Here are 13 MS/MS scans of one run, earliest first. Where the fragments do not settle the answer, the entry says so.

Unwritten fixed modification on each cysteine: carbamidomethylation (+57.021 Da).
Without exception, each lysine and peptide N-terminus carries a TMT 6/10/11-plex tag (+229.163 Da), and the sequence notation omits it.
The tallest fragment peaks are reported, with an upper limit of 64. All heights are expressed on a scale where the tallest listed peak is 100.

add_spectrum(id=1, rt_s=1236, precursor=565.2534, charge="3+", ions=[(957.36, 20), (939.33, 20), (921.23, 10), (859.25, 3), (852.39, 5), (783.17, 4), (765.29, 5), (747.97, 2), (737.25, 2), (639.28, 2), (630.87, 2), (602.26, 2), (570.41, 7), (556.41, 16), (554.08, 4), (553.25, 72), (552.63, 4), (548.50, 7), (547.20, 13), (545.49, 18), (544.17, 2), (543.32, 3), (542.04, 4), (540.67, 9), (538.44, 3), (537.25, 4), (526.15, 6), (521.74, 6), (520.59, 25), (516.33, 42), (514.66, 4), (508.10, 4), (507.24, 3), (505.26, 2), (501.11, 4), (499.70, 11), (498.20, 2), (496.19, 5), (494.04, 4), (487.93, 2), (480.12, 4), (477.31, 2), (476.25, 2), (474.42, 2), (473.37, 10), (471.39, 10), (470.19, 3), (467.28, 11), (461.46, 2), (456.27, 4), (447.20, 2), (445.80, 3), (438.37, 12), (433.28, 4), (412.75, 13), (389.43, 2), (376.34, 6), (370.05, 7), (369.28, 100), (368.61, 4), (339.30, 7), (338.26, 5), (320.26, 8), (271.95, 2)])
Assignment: DSS(ph)PSSSPS(ph)PK
How sure: 70%
Also possible: DS(ph)SPSSSPS(ph)PK 30%
Fragment matches for the leading candidate: 376.34 y1 | 473.37 y2 | 369.28 y4²⁺ | 412.75 y5²⁺ | 548.50 y8²⁺ | 957.36 b7 | 320.26 y4-H3PO4²⁺ | 852.39 b6-H2O | 939.33 b7-H2O | 499.70 y7²⁺ or y8-H3PO4²⁺ | 474.42 y2+i

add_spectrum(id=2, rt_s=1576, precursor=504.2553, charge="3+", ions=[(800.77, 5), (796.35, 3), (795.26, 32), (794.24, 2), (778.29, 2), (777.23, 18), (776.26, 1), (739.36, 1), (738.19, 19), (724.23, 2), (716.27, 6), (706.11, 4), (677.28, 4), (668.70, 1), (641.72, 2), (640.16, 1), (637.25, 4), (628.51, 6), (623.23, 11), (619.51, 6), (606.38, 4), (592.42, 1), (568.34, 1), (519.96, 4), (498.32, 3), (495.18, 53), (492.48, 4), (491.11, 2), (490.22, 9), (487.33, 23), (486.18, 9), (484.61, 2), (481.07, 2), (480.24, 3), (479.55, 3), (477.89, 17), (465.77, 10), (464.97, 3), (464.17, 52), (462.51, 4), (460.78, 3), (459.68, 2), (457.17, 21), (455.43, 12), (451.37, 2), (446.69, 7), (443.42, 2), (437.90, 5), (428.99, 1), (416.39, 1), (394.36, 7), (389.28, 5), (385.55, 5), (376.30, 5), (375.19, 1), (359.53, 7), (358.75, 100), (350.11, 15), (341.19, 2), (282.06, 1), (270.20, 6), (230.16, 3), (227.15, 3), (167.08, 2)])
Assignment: T(ph)PESAPENK
How sure: 99%
Molecular formula: C56[13C]8H106N13[15N]2O24P
Intensity explained: 38%
Fragment matches: 376.30 y1 | 490.22 y2 | 716.27 y4 | 358.75 y4²⁺ | 394.36 y5²⁺ | 637.25 b3 | 795.26 b5 | 446.69 b6²⁺ | 777.23 b5-H2O | 480.24 a2 | 350.11 y4-NH3²⁺ or y4-H2O²⁺ | 491.11 y2+i | 778.29 b5-H2O+i | 796.35 b5+i

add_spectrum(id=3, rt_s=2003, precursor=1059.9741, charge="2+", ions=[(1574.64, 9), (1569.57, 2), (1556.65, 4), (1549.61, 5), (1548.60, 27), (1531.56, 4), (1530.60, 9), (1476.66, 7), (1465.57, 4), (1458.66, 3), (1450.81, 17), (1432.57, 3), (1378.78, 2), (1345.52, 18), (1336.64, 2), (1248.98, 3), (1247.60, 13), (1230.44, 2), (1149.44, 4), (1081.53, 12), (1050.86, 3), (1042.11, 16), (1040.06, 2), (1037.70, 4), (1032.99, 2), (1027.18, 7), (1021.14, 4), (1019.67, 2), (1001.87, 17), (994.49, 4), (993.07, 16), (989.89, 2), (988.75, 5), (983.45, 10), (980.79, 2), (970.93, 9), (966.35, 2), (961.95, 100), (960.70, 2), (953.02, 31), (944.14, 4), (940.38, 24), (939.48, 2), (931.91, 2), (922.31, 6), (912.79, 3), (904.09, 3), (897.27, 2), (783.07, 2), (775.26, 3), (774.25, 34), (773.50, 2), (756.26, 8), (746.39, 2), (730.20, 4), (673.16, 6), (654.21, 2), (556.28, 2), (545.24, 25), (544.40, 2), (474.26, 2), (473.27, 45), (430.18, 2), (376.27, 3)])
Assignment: AEDGATPS(ph)PSNET(ph)PK
How sure: 99%
Molecular formula: C77[13C]8H139N19[15N]2O37P2
Intensity explained: 46%
Fragment matches: 376.27 y1 | 473.27 y2 | 654.21 y3 | 1081.53 y7 | 1345.52 y9 | 1574.64 y12 | 430.18 b2 | 545.24 b3 | 774.25 b6 | 1336.64 b11 | 1465.57 b12 | 556.28 y3-H3PO4 | 983.45 y7-H3PO4 | 1230.44 y8-H2O | 1247.60 y9-H3PO4 | 1476.66 y12-H3PO4 | 1556.65 y12-H2O | 756.26 b6-H2O | 940.38 b8-H3PO4 | 1548.60 b13-H3PO4 | 746.39 a6 | 1050.86 prec-H2O²⁺ | 474.26 y2+i | 775.26 b6+i | 1549.61 b13-H3PO4+i

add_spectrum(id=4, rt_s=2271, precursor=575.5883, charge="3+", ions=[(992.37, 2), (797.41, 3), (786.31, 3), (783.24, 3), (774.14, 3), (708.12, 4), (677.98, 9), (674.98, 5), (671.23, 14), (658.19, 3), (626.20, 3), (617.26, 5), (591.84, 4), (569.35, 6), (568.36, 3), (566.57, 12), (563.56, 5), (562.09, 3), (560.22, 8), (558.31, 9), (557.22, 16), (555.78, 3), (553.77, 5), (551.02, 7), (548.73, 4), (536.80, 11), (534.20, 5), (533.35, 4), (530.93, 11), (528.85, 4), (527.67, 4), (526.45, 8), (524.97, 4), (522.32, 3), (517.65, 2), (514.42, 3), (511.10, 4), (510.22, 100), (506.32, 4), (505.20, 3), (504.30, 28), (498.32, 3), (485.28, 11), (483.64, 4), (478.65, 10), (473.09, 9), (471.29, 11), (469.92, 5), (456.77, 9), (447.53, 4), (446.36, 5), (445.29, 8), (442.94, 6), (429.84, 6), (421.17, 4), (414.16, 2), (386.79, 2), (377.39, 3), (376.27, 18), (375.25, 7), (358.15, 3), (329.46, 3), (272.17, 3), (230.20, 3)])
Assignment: GLAAEDS(ph)GGDS(ph)K
How sure: 99%
Molecular formula: C59[13C]8H113N15[15N]2O31P2
Intensity explained: 22%
Fragment matches: 376.27 y1 | 658.19 y3 | 471.29 b3 | 671.23 b5 | 786.31 b6 | 445.29 y2-H3PO4 | 560.22 y3-H3PO4 | 617.26 y4-H3PO4 | 421.17 y6-H3PO4²⁺ | 478.65 y7-H3PO4²⁺ | 456.77 b8-H3PO4²⁺ | 485.28 b9-H3PO4²⁺ | 377.39 y1+i

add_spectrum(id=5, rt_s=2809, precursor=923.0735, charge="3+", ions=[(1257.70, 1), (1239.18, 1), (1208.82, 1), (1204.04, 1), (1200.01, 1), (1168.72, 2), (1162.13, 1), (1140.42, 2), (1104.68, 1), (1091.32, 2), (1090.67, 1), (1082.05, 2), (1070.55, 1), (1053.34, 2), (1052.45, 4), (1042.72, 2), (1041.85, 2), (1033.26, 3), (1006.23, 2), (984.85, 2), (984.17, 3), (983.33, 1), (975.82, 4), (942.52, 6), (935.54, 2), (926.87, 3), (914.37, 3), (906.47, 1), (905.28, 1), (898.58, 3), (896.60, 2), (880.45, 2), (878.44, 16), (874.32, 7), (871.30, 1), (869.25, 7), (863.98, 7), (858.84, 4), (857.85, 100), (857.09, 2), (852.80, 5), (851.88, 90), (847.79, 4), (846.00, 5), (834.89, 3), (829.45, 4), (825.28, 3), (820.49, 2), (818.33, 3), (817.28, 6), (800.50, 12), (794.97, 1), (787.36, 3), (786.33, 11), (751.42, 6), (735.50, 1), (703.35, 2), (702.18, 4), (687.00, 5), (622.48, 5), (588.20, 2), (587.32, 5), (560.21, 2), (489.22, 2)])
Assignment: LEDDDKS(ph)EESS(ph)QPEAGAVSR
How sure: 70%
Also possible: LEDDDKS(ph)EES(ph)SQPEAGAVSR 30%
Fragment matches for the leading candidate: 560.21 y6 | 786.33 y8 | 914.37 y9 | 975.82 y15²⁺ | 1033.26 y16²⁺ | 587.32 b3 | 702.18 b4 | 817.28 b5 | 800.50 b9²⁺ | 926.87 y15-H3PO4²⁺ | 1041.85 y17-H3PO4²⁺ | 622.48 b7-H3PO4²⁺ | 687.00 b8-H3PO4²⁺ | 751.42 b9-H3PO4²⁺ | 878.44 b11-H3PO4²⁺ | 942.52 b12-H3PO4²⁺ | 588.20 b3+i | 703.35 b4+i | 787.36 y8+i | 818.33 b5+i

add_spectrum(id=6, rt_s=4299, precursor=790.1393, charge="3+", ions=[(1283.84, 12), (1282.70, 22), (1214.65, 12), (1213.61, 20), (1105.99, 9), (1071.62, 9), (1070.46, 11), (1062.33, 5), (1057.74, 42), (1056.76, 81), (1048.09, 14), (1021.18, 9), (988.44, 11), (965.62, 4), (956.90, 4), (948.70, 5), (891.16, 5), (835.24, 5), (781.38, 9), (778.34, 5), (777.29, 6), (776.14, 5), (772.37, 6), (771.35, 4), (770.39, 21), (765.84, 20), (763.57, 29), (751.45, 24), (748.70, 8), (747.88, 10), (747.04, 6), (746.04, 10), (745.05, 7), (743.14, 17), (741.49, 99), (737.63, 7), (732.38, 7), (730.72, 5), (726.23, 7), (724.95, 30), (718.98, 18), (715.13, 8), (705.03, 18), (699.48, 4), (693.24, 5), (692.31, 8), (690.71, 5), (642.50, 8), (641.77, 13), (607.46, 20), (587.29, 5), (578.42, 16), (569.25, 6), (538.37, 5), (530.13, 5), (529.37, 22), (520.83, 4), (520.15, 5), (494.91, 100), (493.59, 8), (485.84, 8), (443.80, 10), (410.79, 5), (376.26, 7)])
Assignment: GKIEVLDS(ph)PASKK
How sure: 99%
Molecular formula: C92[13C]16H187N20[15N]4O31P
Intensity explained: 42%
Fragment matches: 376.26 y1 | 410.79 y3²⁺ | 578.42 y6²⁺ | 692.31 y8²⁺ | 741.49 y9²⁺ | 443.80 b4²⁺ | 1213.61 b7 | 607.46 b7²⁺ | 529.37 y6-H3PO4²⁺ | 1282.70 b8-H3PO4 | 641.77 b8-H3PO4²⁺ | 726.23 b10-H3PO4²⁺ | 765.84 b10-H2O²⁺ | 494.91 y5²⁺ or y9³⁺ | 1214.65 b7+i | 1283.84 b8-H3PO4+i

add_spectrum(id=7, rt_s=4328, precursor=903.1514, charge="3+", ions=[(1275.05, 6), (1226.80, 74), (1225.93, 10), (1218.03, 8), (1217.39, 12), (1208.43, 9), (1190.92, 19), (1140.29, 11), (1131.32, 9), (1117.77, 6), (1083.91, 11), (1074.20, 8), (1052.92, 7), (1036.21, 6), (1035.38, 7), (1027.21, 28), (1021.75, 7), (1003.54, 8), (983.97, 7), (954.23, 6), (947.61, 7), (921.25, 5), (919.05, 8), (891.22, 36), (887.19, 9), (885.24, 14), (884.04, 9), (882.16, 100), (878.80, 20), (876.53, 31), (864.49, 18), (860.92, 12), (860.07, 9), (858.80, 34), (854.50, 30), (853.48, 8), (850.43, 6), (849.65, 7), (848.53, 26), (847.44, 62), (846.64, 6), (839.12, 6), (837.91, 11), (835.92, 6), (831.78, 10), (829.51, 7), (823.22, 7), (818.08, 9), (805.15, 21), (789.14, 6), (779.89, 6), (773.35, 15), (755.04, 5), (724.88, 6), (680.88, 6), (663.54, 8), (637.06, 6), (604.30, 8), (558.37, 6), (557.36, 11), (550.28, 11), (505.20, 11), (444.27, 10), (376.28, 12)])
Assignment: TLLSESSSQSSKS(ph)PSLSSK
How sure: 90%
Molecular formula: C103[13C]12H199N25[15N]3O43P
Intensity explained: 37%
Fragment matches: 376.28 y1 | 550.28 y3 | 847.44 y6 | 837.91 y11²⁺ | 444.27 b2 | 557.36 b3 | 947.61 b7 | 829.51 y6-H2O | 680.88 y9-H3PO4²⁺ | 919.05 y14-H3PO4²⁺ | 1027.21 y16-H3PO4²⁺ | 1140.29 y18-H3PO4²⁺ | 882.16 b13-H3PO4²⁺ | 1074.20 b17-H3PO4²⁺ | 1117.77 b18-H3PO4²⁺ | 773.35 b5 or y10²⁺ | 848.53 y6+i

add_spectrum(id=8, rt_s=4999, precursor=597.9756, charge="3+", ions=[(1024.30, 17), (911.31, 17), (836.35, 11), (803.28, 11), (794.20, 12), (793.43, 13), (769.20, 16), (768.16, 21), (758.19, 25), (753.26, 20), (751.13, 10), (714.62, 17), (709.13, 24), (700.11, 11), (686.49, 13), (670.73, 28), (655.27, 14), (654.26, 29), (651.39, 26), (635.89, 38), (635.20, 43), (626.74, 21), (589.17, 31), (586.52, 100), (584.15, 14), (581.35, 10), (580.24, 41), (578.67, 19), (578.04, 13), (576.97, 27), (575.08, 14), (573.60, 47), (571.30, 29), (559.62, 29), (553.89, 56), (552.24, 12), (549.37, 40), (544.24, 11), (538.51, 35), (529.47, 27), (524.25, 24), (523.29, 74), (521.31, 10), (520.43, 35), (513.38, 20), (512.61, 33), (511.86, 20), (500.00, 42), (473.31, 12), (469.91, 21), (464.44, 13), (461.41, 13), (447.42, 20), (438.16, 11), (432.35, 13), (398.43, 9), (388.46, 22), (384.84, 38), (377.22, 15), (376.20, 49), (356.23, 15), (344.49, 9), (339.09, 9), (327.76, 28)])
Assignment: SVS(ph)VATGLNMM(ox)K
How sure: 80%
Also possible: S(ph)VSVATGLNMM(ox)K 20%
Fragment matches for the leading candidate: 376.20 y1 | 523.29 y2 | 654.26 y3 | 768.16 y4 | 384.84 y4²⁺ | 469.91 y6²⁺ | 520.43 y7²⁺ | 753.26 b5 | 911.31 b7 | 512.61 b8²⁺ | 635.20 b10²⁺ | 586.52 b10-H3PO4²⁺ | 377.22 y1+i | 524.25 y2+i

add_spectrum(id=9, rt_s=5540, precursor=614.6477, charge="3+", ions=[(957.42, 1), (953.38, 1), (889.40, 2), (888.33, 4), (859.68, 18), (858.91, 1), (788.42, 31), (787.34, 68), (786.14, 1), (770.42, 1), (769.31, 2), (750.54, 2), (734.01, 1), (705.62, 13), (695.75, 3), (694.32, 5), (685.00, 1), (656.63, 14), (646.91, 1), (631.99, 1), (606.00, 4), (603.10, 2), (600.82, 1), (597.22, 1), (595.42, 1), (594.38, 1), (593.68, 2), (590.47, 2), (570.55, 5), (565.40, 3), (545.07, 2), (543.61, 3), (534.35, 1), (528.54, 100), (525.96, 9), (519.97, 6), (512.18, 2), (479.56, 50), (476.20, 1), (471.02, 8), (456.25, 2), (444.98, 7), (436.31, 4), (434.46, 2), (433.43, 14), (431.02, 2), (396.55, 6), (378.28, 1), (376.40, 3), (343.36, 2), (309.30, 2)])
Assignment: IPSEMPS(ph)PNFGK
How sure: 99%
Molecular formula: C74[13C]8H131N16[15N]2O25PS
Intensity explained: 78%
Fragment matches: 376.40 y1 | 433.43 y2 | 694.32 y4 | 396.55 y5²⁺ | 528.54 y7²⁺ | 343.36 b1 | 787.34 b5 | 705.62 b10²⁺ | 471.02 y6-H2O²⁺ | 525.96 b8-H3PO4²⁺ | 479.56 y7-H3PO4²⁺ or y6²⁺ | 656.63 b10-H3PO4²⁺ or b4 | 434.46 y2+i | 788.42 b5+i

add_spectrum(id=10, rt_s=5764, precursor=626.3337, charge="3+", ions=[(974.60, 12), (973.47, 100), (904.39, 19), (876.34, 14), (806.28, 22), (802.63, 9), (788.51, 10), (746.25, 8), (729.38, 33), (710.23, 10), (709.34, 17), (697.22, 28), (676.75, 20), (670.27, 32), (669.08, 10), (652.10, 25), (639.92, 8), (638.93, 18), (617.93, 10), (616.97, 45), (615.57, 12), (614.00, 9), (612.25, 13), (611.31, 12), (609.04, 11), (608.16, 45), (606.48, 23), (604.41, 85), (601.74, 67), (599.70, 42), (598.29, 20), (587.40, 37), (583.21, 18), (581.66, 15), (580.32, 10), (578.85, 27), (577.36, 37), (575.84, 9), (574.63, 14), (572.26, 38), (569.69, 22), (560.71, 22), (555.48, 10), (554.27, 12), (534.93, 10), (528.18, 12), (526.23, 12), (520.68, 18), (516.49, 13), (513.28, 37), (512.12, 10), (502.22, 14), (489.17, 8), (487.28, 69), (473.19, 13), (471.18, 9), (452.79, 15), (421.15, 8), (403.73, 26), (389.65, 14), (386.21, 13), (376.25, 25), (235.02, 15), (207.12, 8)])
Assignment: SS(ph)SVPHPFQVTLLR
How sure: 65%
Also possible: S(ph)SSVPHPFQVTLLR 25%; SSS(ph)VPHPFQVTLLR 10%
Fragment matches for the leading candidate: 502.22 y4 | 729.38 y6 | 973.47 y8 | 487.28 y8²⁺ | 604.41 y10²⁺ | 670.27 b4 | 904.39 b6 | 638.93 b9²⁺ | 386.21 b2-H3PO4 | 473.19 b3-H3PO4 | 572.26 b4-H3PO4 | 746.25 b12-H3PO4²⁺ | 876.34 y7 or a6 | 974.60 y8+i

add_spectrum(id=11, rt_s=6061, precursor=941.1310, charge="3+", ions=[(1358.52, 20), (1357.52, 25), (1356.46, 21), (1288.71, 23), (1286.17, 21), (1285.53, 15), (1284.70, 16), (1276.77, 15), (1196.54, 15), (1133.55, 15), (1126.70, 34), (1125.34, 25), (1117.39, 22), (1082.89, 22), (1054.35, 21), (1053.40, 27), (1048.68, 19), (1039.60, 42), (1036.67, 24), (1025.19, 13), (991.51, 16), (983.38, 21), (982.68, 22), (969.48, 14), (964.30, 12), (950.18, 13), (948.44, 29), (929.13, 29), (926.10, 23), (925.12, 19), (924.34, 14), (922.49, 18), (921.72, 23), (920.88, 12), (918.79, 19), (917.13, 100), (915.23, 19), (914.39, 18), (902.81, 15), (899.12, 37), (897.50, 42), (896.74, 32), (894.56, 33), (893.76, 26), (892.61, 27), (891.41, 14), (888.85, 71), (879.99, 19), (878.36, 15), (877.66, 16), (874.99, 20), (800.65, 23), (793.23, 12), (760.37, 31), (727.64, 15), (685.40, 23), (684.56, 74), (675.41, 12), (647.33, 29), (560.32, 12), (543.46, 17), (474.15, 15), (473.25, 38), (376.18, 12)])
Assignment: QSFGGSLFAYS(ph)PGGAHGMLSSPK
How sure: 80%
Also possible: QSFGGS(ph)LFAYSPGGAHGMLSSPK 10%; QS(ph)FGGSLFAYSPGGAHGMLSSPK 10%
Fragment matches for the leading candidate: 376.18 y1 | 473.25 y2 | 560.32 y3 | 647.33 y4 | 760.37 y5 | 891.41 y6 | 948.44 y7 | 543.46 y8²⁺ | 684.56 y12²⁺ | 1053.40 b8 | 1196.54 y10-NH3 | 888.85 b16-H3PO4²⁺ | 917.13 b17-H3PO4²⁺ | 982.68 b18-H3PO4²⁺ | 793.23 b6 or y21³⁺ | 474.15 y2+i | 1054.35 b8+i

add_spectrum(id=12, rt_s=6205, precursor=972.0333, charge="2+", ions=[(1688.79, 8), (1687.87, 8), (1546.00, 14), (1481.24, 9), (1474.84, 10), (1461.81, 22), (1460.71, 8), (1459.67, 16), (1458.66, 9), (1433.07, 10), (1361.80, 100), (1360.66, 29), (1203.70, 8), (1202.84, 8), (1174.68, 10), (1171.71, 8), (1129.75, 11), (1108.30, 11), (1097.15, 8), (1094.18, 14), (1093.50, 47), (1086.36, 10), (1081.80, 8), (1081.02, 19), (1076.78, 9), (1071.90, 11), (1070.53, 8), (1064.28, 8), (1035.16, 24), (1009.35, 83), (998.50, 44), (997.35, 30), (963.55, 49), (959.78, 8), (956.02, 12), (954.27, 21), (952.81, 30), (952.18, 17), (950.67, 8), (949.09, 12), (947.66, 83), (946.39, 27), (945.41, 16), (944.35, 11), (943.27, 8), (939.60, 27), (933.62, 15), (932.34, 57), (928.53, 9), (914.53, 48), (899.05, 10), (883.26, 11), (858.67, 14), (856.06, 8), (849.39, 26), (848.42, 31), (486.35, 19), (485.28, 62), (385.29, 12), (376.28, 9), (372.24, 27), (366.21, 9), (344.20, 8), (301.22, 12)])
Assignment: AALPSLTNPPSLS(ph)PIR
How sure: 80%
Also possible: AALPSLTNPPS(ph)LSPIR 15%
Fragment matches for the leading candidate: 385.29 y3 | 849.39 y7 | 946.39 y8 | 1361.80 y12 | 1458.66 y13 | 301.22 b1 | 372.24 b2 | 485.28 b3 | 848.42 y8-H3PO4 | 928.53 y8-H2O | 1360.66 y13-H3PO4 | 1174.68 b10-NH3 | 344.20 a2 | 486.35 b3+i

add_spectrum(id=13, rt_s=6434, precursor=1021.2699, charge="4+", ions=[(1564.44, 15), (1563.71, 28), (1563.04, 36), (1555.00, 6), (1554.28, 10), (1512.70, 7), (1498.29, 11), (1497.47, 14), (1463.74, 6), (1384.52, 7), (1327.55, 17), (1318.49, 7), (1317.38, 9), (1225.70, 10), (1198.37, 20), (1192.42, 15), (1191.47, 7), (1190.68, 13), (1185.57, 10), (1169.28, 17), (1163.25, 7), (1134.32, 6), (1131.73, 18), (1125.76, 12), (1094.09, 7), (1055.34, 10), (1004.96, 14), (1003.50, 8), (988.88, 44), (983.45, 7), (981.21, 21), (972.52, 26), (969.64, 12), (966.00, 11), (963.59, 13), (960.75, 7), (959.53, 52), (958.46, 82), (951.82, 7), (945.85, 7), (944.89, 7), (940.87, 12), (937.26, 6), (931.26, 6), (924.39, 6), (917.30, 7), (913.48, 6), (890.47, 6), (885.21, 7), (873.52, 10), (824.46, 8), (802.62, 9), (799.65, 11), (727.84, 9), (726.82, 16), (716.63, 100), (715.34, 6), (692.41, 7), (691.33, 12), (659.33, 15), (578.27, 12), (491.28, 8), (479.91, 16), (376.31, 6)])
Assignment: KGDGTQNSANPSPSGGDSALSGELS(ph)ASLPGLLSDK
How sure: 25%
Also possible: KGDGTQNSANPSPSGGDSALSGELSAS(ph)LPGLLSDK 20%; KGDGTQNSANPS(ph)PSGGDSALSGELSASLPGLLSDK 20%; KGDGTQNSANPSPSGGDS(ph)ALSGELSASLPGLLSDK 5%
Fragment matches for the leading candidate: 376.31 y1 | 491.28 y2 | 578.27 y3 | 691.33 y4 | 958.46 y7 | 479.91 y7²⁺ | 917.30 b5 | 659.33 b9²⁺ | 716.63 b10²⁺ | 1094.09 b19²⁺ | 1563.04 b28²⁺ | 959.53 y7+i

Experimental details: Species: Homo sapiens. The study examines how short (3 h) amino acid withdrawal remodels the phosphoproteome of cytosolic and nuclear fractions of HEK293T cells. Fractionated samples from fed and starved cells were combined by TMT labelling, enriched for phosphopeptides and split into high-pH fractions. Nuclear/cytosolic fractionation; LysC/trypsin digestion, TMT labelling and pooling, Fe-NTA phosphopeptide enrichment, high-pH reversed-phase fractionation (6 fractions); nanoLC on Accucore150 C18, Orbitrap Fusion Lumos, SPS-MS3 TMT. The protein sample was treated with trypsin for digestion. The peptide ions were fragmented by CID; the mass spectrometer was Orbitrap Fusion Lumos. Low-resolution MS/MS; allow 0.5 m/z on fragment masses.